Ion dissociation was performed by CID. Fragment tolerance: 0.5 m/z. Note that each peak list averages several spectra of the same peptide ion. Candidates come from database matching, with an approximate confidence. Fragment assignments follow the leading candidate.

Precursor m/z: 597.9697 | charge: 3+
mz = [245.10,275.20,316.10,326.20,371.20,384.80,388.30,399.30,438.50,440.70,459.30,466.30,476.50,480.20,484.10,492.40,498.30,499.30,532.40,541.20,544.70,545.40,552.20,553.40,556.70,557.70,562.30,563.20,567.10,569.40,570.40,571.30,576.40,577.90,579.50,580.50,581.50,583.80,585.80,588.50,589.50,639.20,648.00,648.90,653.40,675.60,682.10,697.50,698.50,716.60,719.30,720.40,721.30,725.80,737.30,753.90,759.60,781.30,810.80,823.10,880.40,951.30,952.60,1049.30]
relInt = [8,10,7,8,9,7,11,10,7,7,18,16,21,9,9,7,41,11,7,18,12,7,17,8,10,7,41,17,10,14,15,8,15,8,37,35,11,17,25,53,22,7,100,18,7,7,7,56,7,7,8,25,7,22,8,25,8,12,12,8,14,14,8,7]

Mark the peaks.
{"275.20": "y2", "371.20": "y3-NH3 or a4", "388.30": "y3", "399.30": "b4", "440.70": "y7^2", "459.30": "y4", "476.50": "y8^2", "480.20": "b5-H2O", "498.30": "b5", "499.30": "b5+i", "569.40": "a6", "648.00": "y11^2", "697.50": "y12^2", "720.40": "y6", "721.30": "y6+i", "753.90": "y13^2", "759.60": "b14^2", "880.40": "y7"}

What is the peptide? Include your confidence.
{"GDILVVDEAC(cam)NFAIQK": "almost certain, 99%"}

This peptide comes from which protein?
Serine palmitoyltransferase 1 (lcb1, O59682), residues 211 to 226.